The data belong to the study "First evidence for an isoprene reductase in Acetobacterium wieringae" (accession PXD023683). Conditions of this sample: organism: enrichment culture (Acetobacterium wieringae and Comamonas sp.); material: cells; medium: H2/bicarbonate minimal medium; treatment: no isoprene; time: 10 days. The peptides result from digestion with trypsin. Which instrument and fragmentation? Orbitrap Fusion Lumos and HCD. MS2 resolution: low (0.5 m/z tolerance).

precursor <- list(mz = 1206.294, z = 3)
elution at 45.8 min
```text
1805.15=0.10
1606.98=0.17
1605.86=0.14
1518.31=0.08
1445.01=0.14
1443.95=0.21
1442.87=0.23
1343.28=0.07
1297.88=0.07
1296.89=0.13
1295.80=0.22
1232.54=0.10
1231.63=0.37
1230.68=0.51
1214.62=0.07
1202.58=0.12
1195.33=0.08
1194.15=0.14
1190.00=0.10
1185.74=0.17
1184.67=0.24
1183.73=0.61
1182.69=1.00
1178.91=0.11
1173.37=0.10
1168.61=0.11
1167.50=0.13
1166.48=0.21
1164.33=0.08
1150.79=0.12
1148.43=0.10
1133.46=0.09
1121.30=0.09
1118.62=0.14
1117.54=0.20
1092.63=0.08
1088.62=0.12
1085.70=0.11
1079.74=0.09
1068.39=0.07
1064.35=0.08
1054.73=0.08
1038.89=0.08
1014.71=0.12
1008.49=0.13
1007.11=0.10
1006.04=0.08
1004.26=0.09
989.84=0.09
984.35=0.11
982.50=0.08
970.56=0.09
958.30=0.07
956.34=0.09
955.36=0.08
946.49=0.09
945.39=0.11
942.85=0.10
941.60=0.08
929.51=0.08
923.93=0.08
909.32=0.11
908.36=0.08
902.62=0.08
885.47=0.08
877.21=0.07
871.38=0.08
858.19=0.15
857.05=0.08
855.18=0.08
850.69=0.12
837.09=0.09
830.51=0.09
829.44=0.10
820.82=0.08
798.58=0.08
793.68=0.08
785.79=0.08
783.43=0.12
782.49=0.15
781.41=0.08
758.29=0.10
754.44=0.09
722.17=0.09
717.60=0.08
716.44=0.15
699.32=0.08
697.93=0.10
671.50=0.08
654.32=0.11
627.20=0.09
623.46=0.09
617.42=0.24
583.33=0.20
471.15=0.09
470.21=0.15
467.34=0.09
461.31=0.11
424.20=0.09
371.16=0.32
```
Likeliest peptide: M(+15.99)VDDNGKDLLLPGTDVIAQYFLPANALVGVADGAK (90%)
Formula: C161H258N40O52S
Theoretical neutral mass: 3615.8495 Da
Order taken from the database: M1-L10, P12-V16, N25-A26, G29-V30, A31-K35
Assignments: 461.31: y5 | 617.42: y7 | 716.44: y8 | 829.44: y9 | 1014.71: y11 | 1085.70: y12 | 1182.69: y13 | 1295.80: y14 | 1442.87: y15 | 722.17: y15^2+ | 1605.86: y16 | 1805.15: y18 | 1194.15: y24^2+ | 1117.54: b10 | 1230.68: b11 | 850.69: b16^2+ | 942.85: b18^2+ | 717.60: y8 iso1 | 1118.62: b10 iso1 | 1183.73: y13 iso1 | 1231.63: b11 iso1 | 1296.89: y14 iso1 | 1443.95: y15 iso1 | 1606.98: y16 iso1